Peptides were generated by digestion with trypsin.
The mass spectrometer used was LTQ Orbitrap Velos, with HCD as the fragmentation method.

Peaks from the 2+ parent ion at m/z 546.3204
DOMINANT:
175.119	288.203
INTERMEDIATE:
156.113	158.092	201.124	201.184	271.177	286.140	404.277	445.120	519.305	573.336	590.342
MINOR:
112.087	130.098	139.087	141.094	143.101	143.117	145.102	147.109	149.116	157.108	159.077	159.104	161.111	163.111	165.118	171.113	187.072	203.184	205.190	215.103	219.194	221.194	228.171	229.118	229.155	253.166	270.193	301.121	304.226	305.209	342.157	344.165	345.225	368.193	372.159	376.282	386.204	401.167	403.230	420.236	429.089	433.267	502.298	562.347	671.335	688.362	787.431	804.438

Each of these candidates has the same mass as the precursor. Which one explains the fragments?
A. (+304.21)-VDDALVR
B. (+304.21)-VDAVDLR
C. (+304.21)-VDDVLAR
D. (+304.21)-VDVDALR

Option: B; peptide: (+304.21)-VDAVDLR.

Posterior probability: 0.99
Labelled peaks: 112.09 [immonium R-NH3] | 143.12 [internal AV-CO] | 157.11 [y1-H2O] | 158.09 [y1-NH3] | 159.08 [internal DA-CO] | 171.11 [internal AV] | 175.12 [y1] | 187.07 [internal DA] | 201.12 [internal DL-CO] | 215.10 [internal VD] | 229.12 [internal DL] | 270.19 [y2-H2O] | 271.18 [y2-NH3] | 286.14 [internal DAV] | 288.20 [y2] | 305.21 [intact tag] | 376.28 [a1] | 386.20 [y3-NH3] | 401.17 [internal DAVD] | 403.23 [y3] | 404.28 [b1] | 502.30 [y4] | 519.31 [b2] | 562.35 [a3] | 573.34 [y5] | 590.34 [b3] | 671.34 [y6-NH3] | 688.36 [y6] | 804.44 [b5]